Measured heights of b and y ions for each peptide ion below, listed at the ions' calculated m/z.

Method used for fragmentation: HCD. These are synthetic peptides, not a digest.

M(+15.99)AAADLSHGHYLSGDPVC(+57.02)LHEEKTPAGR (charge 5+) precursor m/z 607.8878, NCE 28
175.119 7 y1
200.619 22 y4++
219.080 36 b2
232.140 5 y2
251.143 7 y5++
290.117 14 b3
303.178 9 y3
361.154 3 b4
379.711 2 y7++
400.230 63 y4
444.233 4 y8++
476.181 5 b5
498.589 55 y13+++
501.278 18 y5
504.222 22 b10++
512.762 24 y9++
514.893 9 b15+++
569.304 14 y10++
584.949 3 y16+++
585.753 14 b11++
629.373 12 y6
642.296 5 b12++
649.320 89 y11++
685.812 3 b13++
698.854 26 y12++
714.322 3 b14++
741.692 3 y20+++
747.380 100 y13++
758.416 12 y7
771.836 45 b15++
787.378 6 y21+++
804.894 6 y14++
816.389 7 y22+++
820.362 2 b16++
833.404 17 y15++
854.084 2 y23+++
876.920 41 y16++
887.458 14 y8
892.426 3 y24+++
916.105 5 y25+++
933.462 5 y17++
1007.436 3 b10
1024.517 10 y9
1137.601 3 y10
1297.632 3 y11

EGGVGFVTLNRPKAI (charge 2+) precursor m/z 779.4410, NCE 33
132.102 1 y1
187.071 4 b2
203.139 2 y2
244.093 42 b3
331.234 2 y3
343.161 11 b4
400.183 9 b5
406.261 1 y7++
428.287 14 y4
456.785 5 y8++
506.319 5 y9++
547.251 13 b6
565.801 1 b11++
579.853 4 y10++
584.388 11 y5
608.364 18 y11++
614.328 1 b12++
646.320 4 b7
657.898 5 y12++
678.375 1 b13++
686.409 5 y13++
698.431 30 y6
713.894 8 b14++
714.920 5 y14++
747.367 1 b8
811.515 30 y7
860.451 1 b9
912.562 100 y8
1011.631 64 y9
1130.595 6 b11
1158.699 22 y10
1215.721 65 y11
1314.789 2 y12
1355.743 1 b13
1371.811 1 y13
1428.832 1 y14

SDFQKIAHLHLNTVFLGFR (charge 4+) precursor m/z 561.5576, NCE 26
175.119 3 y1
203.066 3 b2
246.650 4 y4++
320.184 9 y5++
322.187 3 y2
379.209 49 y3
468.918 5 b12+++
492.293 38 y4
502.600 26 b13+++
533.806 28 y9++
589.309 6 b10++
639.361 100 y5
645.851 4 b11++
681.055 4 y17+++
702.873 10 b12++
719.372 3 b6
738.430 3 y6
753.397 53 b13++
802.931 25 b14++
839.477 7 y7
876.465 24 b15++
953.520 9 y8
1040.552 3 b9

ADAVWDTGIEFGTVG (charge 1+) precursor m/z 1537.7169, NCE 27
357.177 24 b4
543.256 25 b5
658.283 31 b6
759.331 46 b7
816.352 69 b8
929.436 93 b9
1058.479 100 b10
1181.547 21 y11
1205.547 64 b11
1262.569 29 b12

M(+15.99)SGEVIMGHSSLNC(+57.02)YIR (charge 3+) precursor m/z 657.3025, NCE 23
175.119 4 y1
235.075 21 b2
421.139 13 b4
520.207 4 b5
603.788 24 y10++
611.297 4 y4
669.308 41 y11++
725.340 6 y5
725.850 73 y12++
775.384 49 y13++
838.424 4 y6
839.906 18 y14++
868.416 100 y15++
911.932 47 y16++
1012.488 14 y8

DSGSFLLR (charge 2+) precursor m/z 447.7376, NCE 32
175.119 28 y1
203.066 24 b2
260.088 3 b3
274.681 3 y4++
288.203 23 y2
318.197 1 y5++
347.120 3 b4
401.287 42 y3
494.188 1 b5
548.355 48 y4
635.388 35 y5
692.409 100 y6
779.441 5 y7

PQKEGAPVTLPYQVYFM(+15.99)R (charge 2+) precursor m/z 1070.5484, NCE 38
175.119 19 y1
226.119 100 b2
354.214 26 b3
469.223 5 y3
483.256 27 b4
540.278 7 b5
611.315 32 b6
632.286 5 y4
807.436 4 b8
908.484 2 b9
1021.568 10 b10
1119.529 20 y8
1232.613 2 y9
1333.661 2 y10
1529.782 14 y12

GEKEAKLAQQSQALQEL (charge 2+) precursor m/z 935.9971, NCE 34
132.102 96 y1
187.071 15 b2
261.145 17 y2
315.166 30 b3
389.203 53 y3
414.235 5 b8++
444.209 78 b4
478.264 4 b9++
502.287 14 y4
515.246 100 b5
542.293 8 b10++
573.324 4 y5
585.809 22 b11++
643.341 54 b6
649.839 47 b12++
685.357 69 b13++
701.383 5 y6
741.899 27 b14++
756.425 83 b7
788.415 5 y7
805.928 20 b15++
827.462 83 b8
870.450 9 b16++
955.521 54 b9
1083.579 45 b10
1170.611 28 b11
1298.670 33 b12
1356.748 4 y12
1369.707 50 b13
1427.785 3 y13
1482.791 54 b14
1556.828 4 y14
1610.850 6 b15

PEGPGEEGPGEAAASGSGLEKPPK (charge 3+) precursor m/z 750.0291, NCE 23
147.113 5 y1
171.113 2 y3++
227.103 84 b2
244.166 12 y2
284.124 56 b3
341.218 100 y3
384.734 5 y7++
428.250 10 y8++
438.198 8 b5
456.761 15 y9++
469.313 25 y4
500.277 36 y10++
535.796 35 y11++
567.241 43 b6
571.314 17 y12++
598.356 11 y5
606.833 19 y13++
696.284 33 b7
699.865 5 y15++
711.440 8 y6
748.391 19 y16++
753.305 23 b8
768.461 25 y7
776.902 53 y17++
841.423 35 y18++
855.493 16 y8
905.945 7 y19++
907.379 8 b10
912.515 39 y9
934.455 14 y20++
982.982 33 y21++
999.547 50 y10
1002.961 8 b22++
1011.492 99 y22++
1036.422 21 b11
1070.584 30 y11
1076.014 14 y23++
1107.459 22 b12
1141.621 15 y12
1178.496 15 b13
1249.533 10 b14
1336.565 5 b15

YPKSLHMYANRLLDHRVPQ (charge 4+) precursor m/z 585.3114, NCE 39
147.076 35 y1
195.113 2 b3++
244.129 39 y2
261.123 7 b2
295.171 3 b5++
318.682 3 y5++
343.198 4 y3
363.700 4 b6++
476.250 2 b4
499.299 5 y4
568.296 4 b14+++
583.970 14 y14+++
624.352 6 y10++
636.358 100 y5
650.676 7 y16+++
659.871 16 y11++
693.374 8 y17+++
725.725 4 y18+++
726.393 7 b6
741.402 36 y12++
751.385 6 y6
806.922 35 y13++
864.469 5 y7
875.452 17 y14++
931.994 5 y15++
975.510 14 y16++
1039.557 3 y17++

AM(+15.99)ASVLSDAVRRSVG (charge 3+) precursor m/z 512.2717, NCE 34
175.108 1 y2
219.080 15 b2
290.117 3 b3
372.727 23 y7++
377.149 1 b4
418.241 1 y4
430.241 2 y8++
473.757 5 y9++
530.299 15 y10++
579.833 14 y11++
623.349 43 y12++
658.868 100 y13++
732.385 2 y14++
744.448 1 y7
859.474 1 y8
946.506 1 y9

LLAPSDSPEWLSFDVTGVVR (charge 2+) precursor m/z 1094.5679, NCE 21
175.119 3 y1
227.175 5 b2
274.187 4 y2
298.213 5 b3
373.256 1 y3
395.265 1 b4
430.277 4 y4
482.297 1 b5
531.325 6 y5
597.324 6 b6
630.393 3 y6
684.356 11 b7
745.420 4 y7
752.893 1 y13++
781.409 1 b8
796.409 1 y14++
853.923 1 y15++
892.489 4 y8
910.452 3 b9
945.965 100 y17++
979.521 15 y9
981.484 41 y18++
1038.026 2 y19++
1092.605 6 y10
1209.615 6 b11
1278.684 3 y11
1296.647 1 b12
1407.727 1 y12
1443.715 1 b13
1504.779 11 y13
1558.742 1 b14
1591.812 4 y14
1657.811 1 b15
1706.838 1 y15
1758.859 1 b16
1793.870 1 y16
1890.923 3 y17
1914.948 1 b18
1961.960 1 y18

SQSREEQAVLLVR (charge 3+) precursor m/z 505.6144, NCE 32
175.119 26 y1
216.098 19 b2
230.119 1 b4++
250.681 3 y4++
274.187 14 y2
300.216 1 y5++
303.130 1 b3
359.162 6 b6++
387.271 44 y3
423.191 13 b7++
458.710 11 b8++
500.355 100 y4
508.244 1 b9++
588.274 3 b5
599.424 42 y5
606.857 3 y10++
650.373 70 y11++
670.461 30 y6
714.402 3 y12++
717.316 16 b6
798.520 3 y7
845.375 13 b7
916.412 29 b8
1015.480 7 b9
1056.605 1 y9
1128.564 1 b10

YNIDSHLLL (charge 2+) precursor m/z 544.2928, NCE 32
132.102 22 y1
245.186 18 y2
278.114 100 b2
365.661 16 b6++
391.198 6 b3
422.203 6 b7++
495.329 10 y4
582.361 13 y5
697.388 23 y6
730.315 24 b6
810.472 28 y7
843.400 21 b7
924.515 22 y8
956.484 4 b8